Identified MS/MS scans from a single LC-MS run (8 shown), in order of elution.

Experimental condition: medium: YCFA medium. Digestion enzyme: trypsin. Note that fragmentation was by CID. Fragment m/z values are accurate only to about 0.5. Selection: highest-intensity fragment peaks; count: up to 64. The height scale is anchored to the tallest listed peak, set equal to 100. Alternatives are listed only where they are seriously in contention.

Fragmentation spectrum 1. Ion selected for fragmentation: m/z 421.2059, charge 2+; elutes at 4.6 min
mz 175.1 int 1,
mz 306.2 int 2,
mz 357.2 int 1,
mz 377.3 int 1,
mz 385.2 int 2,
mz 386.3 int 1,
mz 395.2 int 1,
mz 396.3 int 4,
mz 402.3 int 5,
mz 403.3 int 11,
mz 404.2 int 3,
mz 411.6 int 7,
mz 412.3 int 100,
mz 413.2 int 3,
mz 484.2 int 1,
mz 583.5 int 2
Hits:
1) EEVEHAK: 90%
Monoisotopic mass: 840.3977 Da; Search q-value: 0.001; Organism: Butyrivibrio fibrisolvens; Neutral mass: 840.397 Da
Assignments:
583.5	y5
412.3	precursor-H2O++

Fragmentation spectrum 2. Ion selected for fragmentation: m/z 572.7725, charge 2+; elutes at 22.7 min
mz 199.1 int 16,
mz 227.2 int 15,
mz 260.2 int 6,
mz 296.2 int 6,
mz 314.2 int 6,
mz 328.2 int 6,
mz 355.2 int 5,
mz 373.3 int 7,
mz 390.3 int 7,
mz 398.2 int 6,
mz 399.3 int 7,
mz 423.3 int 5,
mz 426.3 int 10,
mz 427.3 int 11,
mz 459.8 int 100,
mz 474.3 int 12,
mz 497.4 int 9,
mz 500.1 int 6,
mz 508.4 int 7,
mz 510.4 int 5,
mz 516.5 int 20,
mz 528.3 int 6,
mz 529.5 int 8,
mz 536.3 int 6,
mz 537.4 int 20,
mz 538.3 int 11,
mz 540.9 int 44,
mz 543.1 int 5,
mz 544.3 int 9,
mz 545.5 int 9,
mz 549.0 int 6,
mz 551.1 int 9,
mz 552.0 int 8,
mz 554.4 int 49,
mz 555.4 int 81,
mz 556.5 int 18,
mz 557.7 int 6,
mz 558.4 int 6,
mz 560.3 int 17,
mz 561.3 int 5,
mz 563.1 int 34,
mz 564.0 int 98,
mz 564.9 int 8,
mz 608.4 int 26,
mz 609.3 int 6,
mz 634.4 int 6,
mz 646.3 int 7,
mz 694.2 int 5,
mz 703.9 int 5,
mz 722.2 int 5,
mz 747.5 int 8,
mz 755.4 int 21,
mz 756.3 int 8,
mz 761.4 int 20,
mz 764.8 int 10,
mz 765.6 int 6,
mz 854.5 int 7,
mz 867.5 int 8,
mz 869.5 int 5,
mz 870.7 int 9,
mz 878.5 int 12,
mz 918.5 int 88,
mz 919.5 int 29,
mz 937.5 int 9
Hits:
1) IIYM[Oxidation]GQEM[Oxidation]K: 99%
Monoisotopic mass: 1143.5304 Da; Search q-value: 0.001; Organism: Butyrivibrio fibrisolvens; Neutral mass: 1143.530 Da
Assignments:
423.3	y3
608.4	y5
755.4	y6
918.5	y7
459.8	y7++
516.5	y8++
227.2	b2
390.3	b3
537.4	b4
199.1	a2
564.0	precursor-H2O++
609.3	y5 M+1
756.3	y6 M+1
919.5	y7 M+1

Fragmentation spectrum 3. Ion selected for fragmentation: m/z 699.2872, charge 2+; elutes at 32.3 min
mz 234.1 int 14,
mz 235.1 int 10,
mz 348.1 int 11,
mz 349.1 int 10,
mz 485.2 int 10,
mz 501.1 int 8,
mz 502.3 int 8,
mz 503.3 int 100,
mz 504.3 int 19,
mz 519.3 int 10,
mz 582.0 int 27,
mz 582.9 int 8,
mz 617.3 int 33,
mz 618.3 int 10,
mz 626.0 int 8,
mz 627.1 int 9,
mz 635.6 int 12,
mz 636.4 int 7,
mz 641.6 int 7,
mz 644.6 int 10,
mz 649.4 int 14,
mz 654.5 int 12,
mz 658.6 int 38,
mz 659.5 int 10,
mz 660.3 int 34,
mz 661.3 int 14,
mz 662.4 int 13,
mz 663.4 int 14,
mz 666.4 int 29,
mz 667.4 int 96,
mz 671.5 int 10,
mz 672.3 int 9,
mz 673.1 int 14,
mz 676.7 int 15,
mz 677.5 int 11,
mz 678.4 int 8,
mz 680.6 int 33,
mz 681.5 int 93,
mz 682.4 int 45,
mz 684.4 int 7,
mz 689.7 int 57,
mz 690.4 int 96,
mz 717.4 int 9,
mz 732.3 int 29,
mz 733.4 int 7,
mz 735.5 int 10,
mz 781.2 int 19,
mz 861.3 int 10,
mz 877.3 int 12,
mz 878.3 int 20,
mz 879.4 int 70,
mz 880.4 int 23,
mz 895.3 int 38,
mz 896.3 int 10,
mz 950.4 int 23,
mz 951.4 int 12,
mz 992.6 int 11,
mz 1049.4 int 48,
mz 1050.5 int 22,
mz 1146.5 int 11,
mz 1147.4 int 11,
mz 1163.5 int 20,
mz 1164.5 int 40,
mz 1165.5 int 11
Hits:
1) M[Oxidation]SNGIM[Oxidation]DNPGDSK: 99%
Monoisotopic mass: 1396.5599 Da; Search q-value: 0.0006; Organism: Butyrivibrio fibrisolvens; Neutral mass: 1396.560 Da
Assignments:
234.1	y2
503.3	y5
617.3	y6
732.3	y7
879.4	y8
1049.4	y10
1163.5	y11
626.0	y12++
235.1	b2
519.3	b5
781.2	b7
895.3	b8
1164.5	b11
485.2	y5-H2O
501.1	b5-H2O
502.3	b5-NH3
877.3	b8-H2O
878.3	b8-NH3
1147.4	b11-NH3
349.1	b3 or y3
1146.5	b11-H2O or y11-NH3
690.4	precursor-H2O++
504.3	y5 M+1
618.3	y6 M+1
733.4	y7 M+1
880.4	y8 M+1
896.3	b8 M+1
1050.5	y10 M+1
1165.5	b11 M+1

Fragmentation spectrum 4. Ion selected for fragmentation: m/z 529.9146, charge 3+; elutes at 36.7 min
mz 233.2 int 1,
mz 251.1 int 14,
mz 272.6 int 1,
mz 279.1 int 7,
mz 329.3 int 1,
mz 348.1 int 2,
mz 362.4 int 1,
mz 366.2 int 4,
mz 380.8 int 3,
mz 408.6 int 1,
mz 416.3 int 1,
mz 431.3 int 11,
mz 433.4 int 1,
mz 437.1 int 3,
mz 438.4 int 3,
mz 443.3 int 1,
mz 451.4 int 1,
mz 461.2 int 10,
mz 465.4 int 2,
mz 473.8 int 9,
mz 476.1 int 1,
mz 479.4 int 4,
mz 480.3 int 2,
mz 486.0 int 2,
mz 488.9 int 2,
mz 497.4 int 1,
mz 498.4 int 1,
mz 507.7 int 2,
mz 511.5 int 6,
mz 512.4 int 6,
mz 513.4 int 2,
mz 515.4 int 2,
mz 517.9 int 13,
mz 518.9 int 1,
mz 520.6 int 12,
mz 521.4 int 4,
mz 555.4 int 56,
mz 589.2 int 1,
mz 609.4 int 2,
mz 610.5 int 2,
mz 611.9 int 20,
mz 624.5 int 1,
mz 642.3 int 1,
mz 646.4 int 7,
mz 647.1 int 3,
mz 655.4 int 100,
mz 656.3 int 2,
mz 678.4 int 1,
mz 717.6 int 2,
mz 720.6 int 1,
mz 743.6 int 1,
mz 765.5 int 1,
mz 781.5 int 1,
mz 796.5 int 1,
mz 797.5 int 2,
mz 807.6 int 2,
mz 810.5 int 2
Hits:
1) DYSIYADTDSKPGR: 99%
Monoisotopic mass: 1586.7213 Da; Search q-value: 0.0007; Organism: Butyrivibrio fibrisolvens; Neutral mass: 1586.722 Da
Assignments:
380.8	y7++
438.4	y8++
473.8	y9++
555.4	y10++
611.9	y11++
655.4	y12++
279.1	b2
366.2	b3
479.4	b4
646.4	y12-H2O++
431.3	y12-H2O+++
461.2	b4-H2O
251.1	a2

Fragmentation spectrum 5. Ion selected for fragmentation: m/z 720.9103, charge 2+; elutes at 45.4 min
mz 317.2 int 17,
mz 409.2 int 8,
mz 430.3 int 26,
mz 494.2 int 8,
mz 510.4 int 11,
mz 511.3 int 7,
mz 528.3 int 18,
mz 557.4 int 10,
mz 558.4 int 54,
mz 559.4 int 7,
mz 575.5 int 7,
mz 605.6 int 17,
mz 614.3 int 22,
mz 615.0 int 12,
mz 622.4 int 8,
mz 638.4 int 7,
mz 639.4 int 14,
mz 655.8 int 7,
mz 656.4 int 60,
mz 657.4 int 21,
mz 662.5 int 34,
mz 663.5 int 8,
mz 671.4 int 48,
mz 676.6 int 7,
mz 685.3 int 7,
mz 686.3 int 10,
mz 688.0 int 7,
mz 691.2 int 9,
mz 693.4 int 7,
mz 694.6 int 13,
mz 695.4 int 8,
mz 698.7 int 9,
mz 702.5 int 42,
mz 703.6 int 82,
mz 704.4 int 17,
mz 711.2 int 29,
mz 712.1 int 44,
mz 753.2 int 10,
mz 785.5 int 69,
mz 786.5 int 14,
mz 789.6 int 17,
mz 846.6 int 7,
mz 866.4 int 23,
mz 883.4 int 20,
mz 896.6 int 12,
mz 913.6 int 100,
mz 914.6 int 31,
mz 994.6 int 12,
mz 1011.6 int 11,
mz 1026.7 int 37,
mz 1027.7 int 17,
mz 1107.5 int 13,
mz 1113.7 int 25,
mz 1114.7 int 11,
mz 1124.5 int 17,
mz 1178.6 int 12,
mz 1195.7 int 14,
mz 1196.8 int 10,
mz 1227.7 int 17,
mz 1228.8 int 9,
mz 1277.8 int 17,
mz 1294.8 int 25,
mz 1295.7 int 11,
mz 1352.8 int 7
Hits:
1) VNNSLQNIQLAVK: 99%
Monoisotopic mass: 1439.8096 Da; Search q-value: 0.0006; Organism: Butyrivibrio fibrisolvens; Neutral mass: 1439.806 Da
Assignments:
317.2	y3
430.3	y4
558.4	y5
671.4	y6
785.5	y7
913.6	y8
1026.7	y9
1113.7	y10
557.4	y10++
1227.7	y11
614.3	y11++
528.3	b5
656.4	b6
883.4	b8
1011.6	b9
1124.5	b10
1195.7	b11
1294.8	b12
896.6	y8-NH3
662.5	y12-H2O++
510.4	b5-H2O
638.4	b6-H2O
639.4	b6-NH3
866.4	b8-NH3
1107.5	b10-NH3
1178.6	b11-NH3
1277.8	b12-NH3
712.1	precursor-H2O++
559.4	y5 M+1
657.4	b6 M+1
786.5	y7 M+1
914.6	y8 M+1
1027.7	y9 M+1
1114.7	y10 M+1
1196.8	b11 M+1
1228.8	y11 M+1
1295.7	b12 M+1

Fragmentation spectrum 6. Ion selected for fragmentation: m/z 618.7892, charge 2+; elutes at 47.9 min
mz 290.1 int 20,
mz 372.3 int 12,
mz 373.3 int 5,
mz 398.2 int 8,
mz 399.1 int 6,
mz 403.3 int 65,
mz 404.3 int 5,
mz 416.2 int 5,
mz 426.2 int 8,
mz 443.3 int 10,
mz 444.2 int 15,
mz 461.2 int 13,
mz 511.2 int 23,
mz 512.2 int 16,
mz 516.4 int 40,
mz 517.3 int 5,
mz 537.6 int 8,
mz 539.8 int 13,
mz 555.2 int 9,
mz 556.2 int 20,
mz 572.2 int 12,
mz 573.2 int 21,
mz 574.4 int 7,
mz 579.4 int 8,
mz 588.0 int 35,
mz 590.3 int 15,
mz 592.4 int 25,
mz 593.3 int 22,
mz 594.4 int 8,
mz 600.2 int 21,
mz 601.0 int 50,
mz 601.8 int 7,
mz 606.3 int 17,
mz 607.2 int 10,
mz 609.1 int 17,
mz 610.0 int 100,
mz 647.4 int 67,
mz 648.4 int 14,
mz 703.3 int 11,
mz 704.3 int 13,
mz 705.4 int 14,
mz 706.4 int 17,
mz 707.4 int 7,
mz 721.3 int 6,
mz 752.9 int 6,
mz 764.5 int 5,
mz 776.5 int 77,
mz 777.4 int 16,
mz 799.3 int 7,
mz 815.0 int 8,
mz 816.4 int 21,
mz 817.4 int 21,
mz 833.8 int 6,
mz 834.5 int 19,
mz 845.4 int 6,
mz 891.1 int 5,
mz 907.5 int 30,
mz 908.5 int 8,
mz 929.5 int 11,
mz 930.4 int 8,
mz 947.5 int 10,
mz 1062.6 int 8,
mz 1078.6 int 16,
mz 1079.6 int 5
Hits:
1) GTGNMEMILDR: 99%
Monoisotopic mass: 1235.5638 Da; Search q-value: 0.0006; Organism: Butyrivibrio fibrisolvens; Neutral mass: 1235.564 Da
Assignments:
290.1	y2
403.3	y3
516.4	y4
647.4	y5
776.5	y6
907.5	y7
1078.6	y9
539.8	y9++
461.2	b5
590.3	b6
721.3	b7
834.5	b8
947.5	b9
1062.6	b10
443.3	b5-H2O
444.2	b5-NH3
572.2	b6-H2O
573.2	b6-NH3
703.3	b7-H2O
704.3	b7-NH3
816.4	b8-H2O
929.5	b9-H2O
610.0	precursor-H2O++
404.3	y3 M+1
517.3	y4 M+1
574.4	b6-NH3 M+1
648.4	y5 M+1
777.4	y6 M+1
908.5	y7 M+1
1079.6	y9 M+1

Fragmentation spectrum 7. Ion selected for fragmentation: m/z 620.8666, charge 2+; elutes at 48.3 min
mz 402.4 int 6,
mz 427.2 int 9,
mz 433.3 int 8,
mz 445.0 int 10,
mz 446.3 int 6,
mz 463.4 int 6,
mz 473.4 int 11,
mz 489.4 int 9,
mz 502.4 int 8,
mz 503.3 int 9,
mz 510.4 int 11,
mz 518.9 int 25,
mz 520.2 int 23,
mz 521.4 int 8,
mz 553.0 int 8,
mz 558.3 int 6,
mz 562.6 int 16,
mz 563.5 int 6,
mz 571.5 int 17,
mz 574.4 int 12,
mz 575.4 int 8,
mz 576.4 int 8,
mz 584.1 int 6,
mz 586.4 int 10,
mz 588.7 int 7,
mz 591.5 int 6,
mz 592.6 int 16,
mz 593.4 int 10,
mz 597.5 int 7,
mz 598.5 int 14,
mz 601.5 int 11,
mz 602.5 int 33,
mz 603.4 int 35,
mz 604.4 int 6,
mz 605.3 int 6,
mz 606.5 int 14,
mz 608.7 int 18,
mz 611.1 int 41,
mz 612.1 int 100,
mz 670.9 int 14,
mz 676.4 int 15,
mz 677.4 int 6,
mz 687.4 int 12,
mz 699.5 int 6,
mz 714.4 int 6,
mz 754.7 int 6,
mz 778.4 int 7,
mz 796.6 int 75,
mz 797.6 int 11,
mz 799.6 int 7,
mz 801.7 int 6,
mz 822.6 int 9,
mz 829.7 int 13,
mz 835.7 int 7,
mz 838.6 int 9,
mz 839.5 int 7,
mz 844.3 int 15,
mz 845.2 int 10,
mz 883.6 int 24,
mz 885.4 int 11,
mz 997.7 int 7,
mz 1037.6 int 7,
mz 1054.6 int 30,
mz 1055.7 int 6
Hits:
1) VSGNSPIIAALAK: 99%
Monoisotopic mass: 1239.7187 Da; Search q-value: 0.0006; Organism: Butyrivibrio fibrisolvens; Neutral mass: 1239.719 Da
Assignments:
402.4	y4
473.4	y5
586.4	y6
699.5	y7
796.6	y8
883.6	y9
997.7	y10
1054.6	y11
571.5	y12++
1037.6	y11-NH3
427.2	b5-H2O
612.1	precursor-H2O++
797.6	y8 M+1
1055.7	y11 M+1

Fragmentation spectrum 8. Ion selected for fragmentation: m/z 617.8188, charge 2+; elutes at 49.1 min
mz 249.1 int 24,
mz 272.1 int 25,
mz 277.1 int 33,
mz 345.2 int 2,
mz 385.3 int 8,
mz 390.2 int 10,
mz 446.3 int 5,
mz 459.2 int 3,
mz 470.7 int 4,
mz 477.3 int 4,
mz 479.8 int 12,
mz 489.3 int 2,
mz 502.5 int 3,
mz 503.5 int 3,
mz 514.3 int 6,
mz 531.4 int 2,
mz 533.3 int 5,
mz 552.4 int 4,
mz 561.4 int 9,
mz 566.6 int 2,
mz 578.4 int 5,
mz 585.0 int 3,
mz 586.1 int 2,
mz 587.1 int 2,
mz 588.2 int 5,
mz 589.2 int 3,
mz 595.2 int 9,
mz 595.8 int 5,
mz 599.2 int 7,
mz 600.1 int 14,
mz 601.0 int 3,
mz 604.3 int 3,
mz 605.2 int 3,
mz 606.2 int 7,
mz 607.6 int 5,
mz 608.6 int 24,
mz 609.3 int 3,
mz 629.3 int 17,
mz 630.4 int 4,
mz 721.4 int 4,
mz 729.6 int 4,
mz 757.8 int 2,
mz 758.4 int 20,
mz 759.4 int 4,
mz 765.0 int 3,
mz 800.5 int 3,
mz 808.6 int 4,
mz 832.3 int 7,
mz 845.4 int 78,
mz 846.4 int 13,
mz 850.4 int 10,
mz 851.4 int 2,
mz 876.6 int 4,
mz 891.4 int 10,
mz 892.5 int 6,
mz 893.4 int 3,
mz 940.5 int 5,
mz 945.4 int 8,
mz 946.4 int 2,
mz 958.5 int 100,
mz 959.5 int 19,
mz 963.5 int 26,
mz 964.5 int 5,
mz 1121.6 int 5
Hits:
1) IYLSEDEIPR: 99%
Monoisotopic mass: 1233.6241 Da; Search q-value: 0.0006; Organism: Butyrivibrio fibrisolvens; Neutral mass: 1233.623 Da
Assignments:
272.1	y2
385.3	y3
514.3	y4
629.3	y5
758.4	y6
845.4	y7
958.5	y8
479.8	y8++
1121.6	y9
561.4	y9++
277.1	b2
390.2	b3
477.3	b4
606.2	b5
721.4	b6
850.4	b7
963.5	b8
940.5	y8-H2O
459.2	b4-H2O
588.2	b5-H2O
945.4	b8-H2O
249.1	a2
608.6	precursor-H2O++
630.4	y5 M+1
759.4	y6 M+1
846.4	y7 M+1
851.4	b7 M+1
946.4	b8-H2O M+1
959.5	y8 M+1
964.5	b8 M+1